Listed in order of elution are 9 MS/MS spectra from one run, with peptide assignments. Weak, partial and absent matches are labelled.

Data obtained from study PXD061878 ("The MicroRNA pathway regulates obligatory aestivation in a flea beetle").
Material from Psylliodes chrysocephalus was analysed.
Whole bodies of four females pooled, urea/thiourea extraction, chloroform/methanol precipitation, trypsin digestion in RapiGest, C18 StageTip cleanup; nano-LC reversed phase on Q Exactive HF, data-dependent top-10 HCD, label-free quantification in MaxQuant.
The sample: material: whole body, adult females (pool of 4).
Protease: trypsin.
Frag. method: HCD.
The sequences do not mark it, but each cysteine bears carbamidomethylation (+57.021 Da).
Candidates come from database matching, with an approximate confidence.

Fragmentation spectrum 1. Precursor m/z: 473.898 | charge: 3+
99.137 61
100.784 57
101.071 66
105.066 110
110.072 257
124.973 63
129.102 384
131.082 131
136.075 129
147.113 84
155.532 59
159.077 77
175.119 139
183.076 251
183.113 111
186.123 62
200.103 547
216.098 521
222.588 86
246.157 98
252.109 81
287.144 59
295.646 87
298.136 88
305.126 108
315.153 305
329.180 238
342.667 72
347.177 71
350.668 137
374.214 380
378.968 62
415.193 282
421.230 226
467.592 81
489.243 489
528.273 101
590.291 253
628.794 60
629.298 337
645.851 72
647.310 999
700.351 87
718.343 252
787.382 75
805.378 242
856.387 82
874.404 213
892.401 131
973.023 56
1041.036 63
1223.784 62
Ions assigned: 175.119 [y1 +R] | 246.157 [y2 +A] | 374.214 [y3 +Q] | 489.243 [y4 +D] | 590.291 [y5 +T] | 295.646 [y5(2+)] | 647.310 [y6 +G] | 718.343 [y7 +A] | 805.378 [y8 +S] | 892.401 [y9 +S] | 200.103 [b2 +AQ] | 415.193 [b4 +SQ] | 528.273 [b5 +L] | 629.298 [y6-H2O] | 315.153 [y6-H2O(2+)] | 700.351 [y7-H2O] | 350.668 [y7-H2O(2+)] | 787.382 [y8-H2O] | 874.404 [y9-H2O] | 183.076 [b2-NH3] | 131.082 [internal SA-CO] | 159.077 [internal SA] | 216.098 [internal QS] | 329.180 [internal SQL] | 101.071 [Imm-Q]
Matches:
* AQSQLSSAGTDQAR, probability 0.99
Mods: none | Neutral mass: 1418.672 Da

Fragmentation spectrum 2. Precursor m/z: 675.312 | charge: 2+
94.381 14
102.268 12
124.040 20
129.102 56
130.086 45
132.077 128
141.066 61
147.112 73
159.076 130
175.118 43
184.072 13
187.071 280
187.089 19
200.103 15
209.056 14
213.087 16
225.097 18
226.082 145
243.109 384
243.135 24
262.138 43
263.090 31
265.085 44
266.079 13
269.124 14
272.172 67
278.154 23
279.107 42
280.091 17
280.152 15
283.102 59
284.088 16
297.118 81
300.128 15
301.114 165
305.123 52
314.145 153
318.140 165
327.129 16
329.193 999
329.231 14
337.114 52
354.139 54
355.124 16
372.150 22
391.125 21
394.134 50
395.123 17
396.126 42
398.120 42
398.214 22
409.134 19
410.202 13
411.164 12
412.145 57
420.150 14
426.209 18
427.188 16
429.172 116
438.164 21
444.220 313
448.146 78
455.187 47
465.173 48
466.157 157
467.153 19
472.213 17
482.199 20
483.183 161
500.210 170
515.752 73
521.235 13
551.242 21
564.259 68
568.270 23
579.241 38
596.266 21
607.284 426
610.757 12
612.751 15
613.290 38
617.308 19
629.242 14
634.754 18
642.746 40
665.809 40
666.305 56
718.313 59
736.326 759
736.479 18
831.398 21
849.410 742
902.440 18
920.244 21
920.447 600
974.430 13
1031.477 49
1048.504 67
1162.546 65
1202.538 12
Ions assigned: -
Matches: no confident match
Neutral mass: 1348.609 Da

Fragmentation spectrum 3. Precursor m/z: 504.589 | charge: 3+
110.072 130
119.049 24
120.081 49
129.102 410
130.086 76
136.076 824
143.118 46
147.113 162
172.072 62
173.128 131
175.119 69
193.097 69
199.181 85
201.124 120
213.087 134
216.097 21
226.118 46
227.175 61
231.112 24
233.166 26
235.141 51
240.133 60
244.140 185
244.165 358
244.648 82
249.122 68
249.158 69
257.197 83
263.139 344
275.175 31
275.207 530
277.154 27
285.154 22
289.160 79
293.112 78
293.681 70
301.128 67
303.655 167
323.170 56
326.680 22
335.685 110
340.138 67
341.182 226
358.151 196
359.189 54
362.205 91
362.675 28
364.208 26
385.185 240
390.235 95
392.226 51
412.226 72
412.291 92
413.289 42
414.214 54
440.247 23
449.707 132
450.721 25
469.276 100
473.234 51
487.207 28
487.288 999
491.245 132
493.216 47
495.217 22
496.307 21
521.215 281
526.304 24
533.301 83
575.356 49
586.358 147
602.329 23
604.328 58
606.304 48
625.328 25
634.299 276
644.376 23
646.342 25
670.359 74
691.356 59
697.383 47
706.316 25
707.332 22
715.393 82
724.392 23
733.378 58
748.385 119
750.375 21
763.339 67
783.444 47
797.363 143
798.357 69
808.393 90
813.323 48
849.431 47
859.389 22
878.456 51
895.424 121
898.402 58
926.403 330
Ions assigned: 147.113 [y1 +K] | 275.207 [y2 +K] | 390.235 [y3 +D] | 487.288 [y4 +P] | 586.358 [y5 +V] | 293.681 [y5(2+)] | 715.393 [y6 +E] | 878.456 [y7 +Y] | 646.342 [y10(2+) +HYI] | 358.151 [b3 +GYH] | 521.215 [b4 +Y] | 634.299 [b5 +I] | 797.363 [b6 +Y] | 926.403 [b7 +E] | 129.102 [y1-H2O] | 130.086 [y1-NH3] | 257.197 [y2-H2O] | 469.276 [y4-H2O] | 235.141 [y4-H2O(2+)] | 697.383 [y6-H2O] | 340.138 [b3-H2O] | 193.097 [a2] | 493.216 [a4] | 606.304 [a5] | 213.087 [internal PD] | 249.158 [internal YI-CO] | 277.154 [internal YI] | 293.112 [internal YE] | 301.128 [internal YH] | 341.182 [internal PDK] | 414.214 [internal HYI] | 110.072 [Imm-H] | 136.076 [Imm-Y]
Matches:
* GYHYIYEVPDKK, probability 0.99
Mods: none | Neutral mass: 1510.745 Da

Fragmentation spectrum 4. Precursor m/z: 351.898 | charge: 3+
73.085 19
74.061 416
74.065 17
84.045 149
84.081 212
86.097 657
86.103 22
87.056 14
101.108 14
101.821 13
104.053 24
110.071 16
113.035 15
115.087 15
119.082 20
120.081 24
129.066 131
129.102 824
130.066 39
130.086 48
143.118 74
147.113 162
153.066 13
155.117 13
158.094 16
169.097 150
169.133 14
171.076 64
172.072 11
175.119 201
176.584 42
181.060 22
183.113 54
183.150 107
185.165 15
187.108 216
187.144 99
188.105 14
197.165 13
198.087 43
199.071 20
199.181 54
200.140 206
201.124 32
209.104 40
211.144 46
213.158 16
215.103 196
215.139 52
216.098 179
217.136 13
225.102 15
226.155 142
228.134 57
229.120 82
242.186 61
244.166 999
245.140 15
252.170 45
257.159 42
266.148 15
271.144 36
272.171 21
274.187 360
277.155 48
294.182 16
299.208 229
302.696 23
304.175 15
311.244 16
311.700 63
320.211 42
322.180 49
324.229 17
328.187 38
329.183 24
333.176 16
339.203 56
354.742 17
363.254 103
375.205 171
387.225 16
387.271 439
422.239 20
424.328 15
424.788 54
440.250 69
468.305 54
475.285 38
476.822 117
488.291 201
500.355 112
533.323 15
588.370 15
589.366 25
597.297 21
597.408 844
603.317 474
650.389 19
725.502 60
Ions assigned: 175.119 [y1 +R] | 274.187 [y2 +V] | 387.271 [y3 +I] | 500.355 [y4 +I] | 597.408 [y5 +P] | 299.208 [y5(2+)] | 725.502 [y6 +K] | 363.254 [y6(2+)] | 476.822 [y8(2+) +NL] | 216.098 [b2 +TN] | 329.183 [b3 +L] | 158.094 [y1-NH3] | 257.159 [y2-NH3] | 354.742 [y6-NH3(2+)] | 468.305 [y8-NH3(2+)] | 198.087 [b2-H2O] | 199.071 [b2-NH3] | 440.250 [b4-NH3] | 650.389 [b6-NH3] | 74.061 [a1] | 188.105 [a2] | 324.229 [internal PII] | 84.081 [Imm-K-NH3] | 86.097 [Imm-L/I] | 87.056 [Imm-N] | 101.108 [Imm-K]
Matches:
* TNLKPIIVR, probability 0.99
Mods: none | Neutral mass: 1052.672 Da

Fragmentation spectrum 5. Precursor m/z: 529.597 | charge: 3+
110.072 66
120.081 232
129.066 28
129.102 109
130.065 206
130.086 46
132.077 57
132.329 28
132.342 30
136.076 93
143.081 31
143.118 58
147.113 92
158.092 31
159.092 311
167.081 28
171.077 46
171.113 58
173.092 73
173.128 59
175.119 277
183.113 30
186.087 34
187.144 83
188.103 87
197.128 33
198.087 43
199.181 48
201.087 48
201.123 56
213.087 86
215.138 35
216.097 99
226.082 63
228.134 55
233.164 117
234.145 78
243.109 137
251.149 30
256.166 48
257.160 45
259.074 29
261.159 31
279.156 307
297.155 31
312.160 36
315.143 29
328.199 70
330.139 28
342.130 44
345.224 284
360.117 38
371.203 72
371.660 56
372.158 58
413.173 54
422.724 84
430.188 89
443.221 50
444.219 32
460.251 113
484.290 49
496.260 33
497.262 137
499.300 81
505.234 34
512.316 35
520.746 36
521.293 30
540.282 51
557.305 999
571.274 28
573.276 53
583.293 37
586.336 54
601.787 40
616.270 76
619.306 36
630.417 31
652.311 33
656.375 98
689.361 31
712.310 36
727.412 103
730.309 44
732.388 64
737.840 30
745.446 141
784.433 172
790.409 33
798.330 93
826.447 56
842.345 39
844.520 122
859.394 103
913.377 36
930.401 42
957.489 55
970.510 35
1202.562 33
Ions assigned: -
Matches: no confident match
Neutral mass: 1585.769 Da

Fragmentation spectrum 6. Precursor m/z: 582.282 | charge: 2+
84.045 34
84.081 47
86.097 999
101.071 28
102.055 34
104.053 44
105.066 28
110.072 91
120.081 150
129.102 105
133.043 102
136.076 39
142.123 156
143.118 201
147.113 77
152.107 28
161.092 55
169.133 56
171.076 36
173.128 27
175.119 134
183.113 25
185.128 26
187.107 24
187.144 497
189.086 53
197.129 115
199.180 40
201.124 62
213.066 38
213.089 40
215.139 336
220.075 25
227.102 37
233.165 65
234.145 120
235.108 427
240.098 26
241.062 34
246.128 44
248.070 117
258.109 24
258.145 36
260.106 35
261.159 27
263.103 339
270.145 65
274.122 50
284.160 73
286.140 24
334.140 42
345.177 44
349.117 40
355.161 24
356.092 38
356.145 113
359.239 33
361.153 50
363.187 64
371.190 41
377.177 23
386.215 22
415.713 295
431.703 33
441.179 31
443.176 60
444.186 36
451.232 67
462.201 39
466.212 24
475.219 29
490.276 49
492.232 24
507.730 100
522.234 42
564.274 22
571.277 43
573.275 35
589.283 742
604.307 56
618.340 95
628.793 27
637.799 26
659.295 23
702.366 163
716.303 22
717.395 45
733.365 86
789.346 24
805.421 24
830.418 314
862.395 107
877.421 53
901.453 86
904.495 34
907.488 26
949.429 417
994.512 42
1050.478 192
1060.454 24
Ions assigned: 175.119 [y1 +R] | 359.239 [y3 +AL] | 490.276 [y4 +M] | 618.340 [y5 +Q] | 733.365 [y6 +D] | 830.418 [y7 +P] | 415.713 [y7(2+)] | 901.453 [y8 +A] | 451.232 [y8(2+)] | 263.103 [b2 +DF] | 334.140 [b3 +A] | 235.108 [a2] | 573.275 [precursor-H2O(2+)] | 84.045 [Imm-Q-NH3] | 86.097 [Imm-L/I] | 101.071 [Imm-Q] | 104.053 [Imm-M] | 120.081 [Imm-F]
Matches:
* DFAPDQMALR, probability 0.85
Mods: none | Neutral mass: 1162.549 Da

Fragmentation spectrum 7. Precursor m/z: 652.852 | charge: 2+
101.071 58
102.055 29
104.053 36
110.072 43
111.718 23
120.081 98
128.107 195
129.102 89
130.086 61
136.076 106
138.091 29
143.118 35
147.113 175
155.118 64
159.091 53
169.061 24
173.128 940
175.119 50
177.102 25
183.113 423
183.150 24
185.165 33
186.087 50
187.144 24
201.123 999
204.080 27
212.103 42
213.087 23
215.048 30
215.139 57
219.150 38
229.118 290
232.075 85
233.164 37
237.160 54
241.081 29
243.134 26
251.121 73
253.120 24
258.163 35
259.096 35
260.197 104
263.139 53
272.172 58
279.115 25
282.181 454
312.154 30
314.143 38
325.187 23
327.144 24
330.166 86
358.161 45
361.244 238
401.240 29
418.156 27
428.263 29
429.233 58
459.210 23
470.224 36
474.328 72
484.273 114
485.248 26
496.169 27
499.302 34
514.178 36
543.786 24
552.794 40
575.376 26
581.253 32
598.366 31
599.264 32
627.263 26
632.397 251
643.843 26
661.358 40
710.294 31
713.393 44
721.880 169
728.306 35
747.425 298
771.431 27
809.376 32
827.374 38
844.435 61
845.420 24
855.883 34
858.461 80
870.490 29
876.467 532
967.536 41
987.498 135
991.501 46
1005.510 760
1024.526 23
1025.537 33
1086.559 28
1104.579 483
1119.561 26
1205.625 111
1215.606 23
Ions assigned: 147.113 [y1 +K] | 260.197 [y2 +I] | 361.244 [y3 +T] | 474.328 [y4 +I] | 575.376 [y5 +T] | 632.397 [y6 +G] | 747.425 [y7 +D] | 876.467 [y8 +E] | 1005.510 [y9 +E] | 1104.579 [y10 +V] | 552.794 [y10(2+)] | 1205.625 [y11 +T] | 201.123 [b2 +VT] | 429.233 [b4 +VE] | 129.102 [y1-H2O] | 130.086 [y1-NH3] | 858.461 [y8-H2O] | 987.498 [y9-H2O] | 1086.559 [y10-H2O] | 543.786 [y10-H2O(2+)] | 183.113 [b2-H2O] | 282.181 [b3-H2O] | 173.128 [a2] | 401.240 [a4] | 643.843 [precursor-H2O(2+)] | 187.144 [internal TI-CO] | 215.139 [internal TI] | 229.118 [internal VE] | 312.154 [internal TVE-H2O] | 330.166 [internal TVE] | 358.161 [internal VEE] | 459.210 [internal TVEE] | 102.055 [Imm-E]
Matches:
* VTVEEDGTITIK, probability 0.99
Mods: none | Neutral mass: 1303.689 Da

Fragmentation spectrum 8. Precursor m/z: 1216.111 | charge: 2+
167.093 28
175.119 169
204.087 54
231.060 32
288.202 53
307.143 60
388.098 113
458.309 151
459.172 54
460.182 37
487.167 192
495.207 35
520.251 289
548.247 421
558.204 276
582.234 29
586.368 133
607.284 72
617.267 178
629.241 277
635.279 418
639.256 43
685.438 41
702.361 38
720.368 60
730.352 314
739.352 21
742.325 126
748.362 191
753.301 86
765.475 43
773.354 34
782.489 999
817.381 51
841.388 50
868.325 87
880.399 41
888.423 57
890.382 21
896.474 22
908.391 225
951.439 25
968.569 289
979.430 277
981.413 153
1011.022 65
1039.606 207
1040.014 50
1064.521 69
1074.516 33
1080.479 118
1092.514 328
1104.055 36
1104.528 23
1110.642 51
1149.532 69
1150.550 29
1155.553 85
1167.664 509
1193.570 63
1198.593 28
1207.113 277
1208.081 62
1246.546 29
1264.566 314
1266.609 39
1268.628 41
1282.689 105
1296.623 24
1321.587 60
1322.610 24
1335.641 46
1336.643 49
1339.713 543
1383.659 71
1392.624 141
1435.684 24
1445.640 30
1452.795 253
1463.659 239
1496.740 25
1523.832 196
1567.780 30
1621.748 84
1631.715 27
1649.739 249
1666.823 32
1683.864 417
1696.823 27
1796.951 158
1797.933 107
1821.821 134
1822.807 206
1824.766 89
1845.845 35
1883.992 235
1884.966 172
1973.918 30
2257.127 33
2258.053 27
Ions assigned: 175.119 [y1 +R] | 288.202 [y2 +I] | 458.309 [y4 +GL] | 586.368 [y5 +Q] | 685.438 [y6 +V] | 782.489 [y7 +P] | 968.569 [y8 +W] | 1039.606 [y9 +A] | 1110.642 [y10 +A] | 1167.664 [y11 +G] | 1282.689 [y12 +D] | 1339.713 [y13 +G] | 1452.795 [y14 +L] | 1523.832 [y15 +A] | 1683.864 [y16 +C] | 1796.951 [y17 +I] | 1883.992 [y18 +S] | 1011.022 [y19(2+) +H] | 1104.055 [y21(2+) +EG] | 548.247 [b5] | 635.279 [b6 +S] | 748.362 [b7 +I] | 908.391 [b8 +C] | 979.430 [b9 +A] | 1092.514 [b10 +L] | 1149.532 [b11 +G] | 1264.566 [b12 +D] | 1321.587 [b13 +G] | 1392.624 [b14 +A] | 1463.659 [b15 +A] | 1649.739 [b16 +W] | 1845.845 [b18 +PV] | 1973.918 [b19 +Q] | 2257.127 [b22 +GLI] | 1666.823 [y16-NH3] | 617.267 [b6-H2O] | 730.352 [b7-H2O] | 890.382 [b8-H2O] | 1246.546 [b12-H2O] | 1445.640 [b15-H2O] | 1631.715 [b16-H2O] | 520.251 [a5] | 607.284 [a6] | 720.368 [a7] | 880.399 [a8] | 951.439 [a9] | 1064.521 [a10] | 1621.748 [a16] | 1207.113 [precursor-H2O(2+)]
Matches:
* (-17.03)-QIEGHSICALGDGAAWPVQGLIR, probability 0.99
Mods: cyclisation to pyroglutamate on the N-terminus | Neutral mass: 2430.207 Da

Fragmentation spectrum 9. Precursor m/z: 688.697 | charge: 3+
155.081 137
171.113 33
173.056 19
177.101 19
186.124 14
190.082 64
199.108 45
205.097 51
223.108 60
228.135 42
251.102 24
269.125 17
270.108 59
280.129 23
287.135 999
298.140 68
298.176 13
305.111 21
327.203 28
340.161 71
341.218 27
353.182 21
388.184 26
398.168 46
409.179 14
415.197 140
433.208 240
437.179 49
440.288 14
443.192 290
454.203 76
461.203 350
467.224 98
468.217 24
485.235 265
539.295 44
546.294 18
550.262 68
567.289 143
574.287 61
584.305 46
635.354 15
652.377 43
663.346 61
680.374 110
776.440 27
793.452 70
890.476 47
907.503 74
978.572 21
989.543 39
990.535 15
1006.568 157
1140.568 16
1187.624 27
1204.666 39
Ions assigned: 190.082 [y2 +GN] | 287.135 [y3 +P] | 388.184 [y4 +T] | 485.235 [y5 +P] | 584.305 [y6 +V] | 298.140 [b3 +(-17.03)-QVS] | 461.203 [b4 +Y] | 574.287 [b5 +L] | 1140.568 [b11] | 173.056 [y2-NH3] | 269.125 [y3-H2O] | 270.108 [y3-NH3] | 467.224 [y5-H2O] | 280.129 [b3-H2O] | 443.192 [b4-H2O] | 433.208 [a4] | 546.294 [a5] | 155.081 [internal PG] | 171.113 [internal PT-CO] | 199.108 [internal PT] | 223.108 [internal SY-CO] | 228.135 [internal NL] | 251.102 [internal SY] | 298.176 [internal VPT] | 327.203 [internal LNV] | 340.161 [internal PGGQ] | 341.218 [internal NLL] | 353.182 [internal PTPG] | 440.288 [internal LLNV] | 454.203 [internal PGGQN] | 567.289 [internal PGGQNL]
Matches:
* (-17.03)-QVSYLPGGQNLLLNVPTPGN, probability 0.90
Mods: cyclisation to pyroglutamate on the N-terminus | Neutral mass: 2063.069 Da